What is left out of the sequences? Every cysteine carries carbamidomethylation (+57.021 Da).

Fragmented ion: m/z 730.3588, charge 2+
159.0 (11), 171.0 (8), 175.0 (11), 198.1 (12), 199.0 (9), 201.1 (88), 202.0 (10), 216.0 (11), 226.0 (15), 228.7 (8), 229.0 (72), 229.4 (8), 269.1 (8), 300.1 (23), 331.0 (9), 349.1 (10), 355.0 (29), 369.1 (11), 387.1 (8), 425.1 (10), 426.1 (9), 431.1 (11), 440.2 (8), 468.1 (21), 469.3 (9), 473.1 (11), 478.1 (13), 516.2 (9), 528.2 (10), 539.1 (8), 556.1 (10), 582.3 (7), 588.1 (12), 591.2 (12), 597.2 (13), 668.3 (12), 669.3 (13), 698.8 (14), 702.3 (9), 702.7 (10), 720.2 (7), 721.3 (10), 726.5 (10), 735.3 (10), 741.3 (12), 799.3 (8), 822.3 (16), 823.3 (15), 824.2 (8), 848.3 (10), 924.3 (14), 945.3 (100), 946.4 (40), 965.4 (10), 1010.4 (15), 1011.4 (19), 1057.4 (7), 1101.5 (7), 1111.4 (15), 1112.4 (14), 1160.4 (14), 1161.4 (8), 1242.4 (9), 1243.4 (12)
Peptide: DLASQPQEIEAMK, 99%
Modified residues: none
Chemical formula: C61H102N16O23S
Calculated monoisotopic mass: 1458.7024 Da
Precursor error: +0.4 ppm
Matched intensity: 49%
Cleavages seen: 9 of 12
Species: Trichodesmium erythraeum
Order not fixed by the main ion series: D1-L2, A11-K13
Ions assigned:
201.1 a2
229.0 b2
300.1 b3
331.0 y3-H2O
349.1 y3
369.1 b4-H2O
387.1 b4
473.1 y8++
478.1 y4
591.2 y5
702.3 y6-H2O
720.2 y6
721.3 parent-H2O++
848.3 y7
945.3 y8
946.4 y8 M+1
965.4 b9-NH3
1111.4 b10
1160.4 y10
1161.4 y10 M+1

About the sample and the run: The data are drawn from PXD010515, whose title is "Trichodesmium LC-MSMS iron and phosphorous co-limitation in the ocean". Sample organism: Trichodesmium erythraeum IMS101. Sample details: strain: IMS101. Protease used: trypsin. Acquisition instrument: Orbitrap Fusion. Fragment m/z values are accurate only to about 0.5.